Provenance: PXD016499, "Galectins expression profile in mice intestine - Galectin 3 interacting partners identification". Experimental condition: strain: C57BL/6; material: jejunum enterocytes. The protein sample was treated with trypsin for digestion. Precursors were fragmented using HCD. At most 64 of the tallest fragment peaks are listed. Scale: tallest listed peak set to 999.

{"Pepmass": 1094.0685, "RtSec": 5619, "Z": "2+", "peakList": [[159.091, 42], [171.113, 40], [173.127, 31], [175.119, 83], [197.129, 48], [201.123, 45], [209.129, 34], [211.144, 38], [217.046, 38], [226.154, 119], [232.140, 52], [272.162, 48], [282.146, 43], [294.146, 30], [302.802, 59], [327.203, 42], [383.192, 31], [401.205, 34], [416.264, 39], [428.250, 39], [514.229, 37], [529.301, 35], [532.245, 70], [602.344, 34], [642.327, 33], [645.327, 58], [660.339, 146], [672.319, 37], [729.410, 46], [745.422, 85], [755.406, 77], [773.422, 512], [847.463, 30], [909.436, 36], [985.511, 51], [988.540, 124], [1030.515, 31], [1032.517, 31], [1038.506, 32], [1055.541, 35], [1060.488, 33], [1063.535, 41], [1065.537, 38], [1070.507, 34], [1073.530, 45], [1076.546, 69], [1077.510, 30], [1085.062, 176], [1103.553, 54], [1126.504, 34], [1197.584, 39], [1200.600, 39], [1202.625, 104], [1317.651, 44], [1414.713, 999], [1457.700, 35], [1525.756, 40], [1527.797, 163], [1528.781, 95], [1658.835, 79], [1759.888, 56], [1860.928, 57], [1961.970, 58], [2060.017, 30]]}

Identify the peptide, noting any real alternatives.
KPTTTMIPDVDC[Carbamidomethyl]LLWAIGR - 95%

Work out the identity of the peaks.
mz,ion
159.091,imm(W)
171.113,int IG
175.119,y1
209.129,b2-17
211.144,int IP
226.154,b2
232.140,y2
327.203,b3
401.205,int PTTT
416.264,y4
428.250,b4
529.301,b5
532.245,int PTTTM
602.344,y5
642.327,b6-18
645.327,int PTTTMI
660.339,b6
745.422,a7
755.406,b7-18
773.422,b7
985.511,b9
988.540,y8
1085.062,p-18^2+
1103.553,y9
1202.625,y10
1317.651,y11
1414.713,y12
1527.797,y13
1658.835,y14
1759.888,y15
1860.928,y16
1961.970,y17

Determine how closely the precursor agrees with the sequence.
Expected m/z 1094.0687; deviation -0.2 ppm.

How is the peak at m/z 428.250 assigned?
At m/z 428.250: b4, corresponding to the first 4 residues (KPTT), charge 1+.

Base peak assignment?
That's y12 at m/z 1414.713, in other words the last 12 residues (PDVDCLLWAIGR), charge 1+.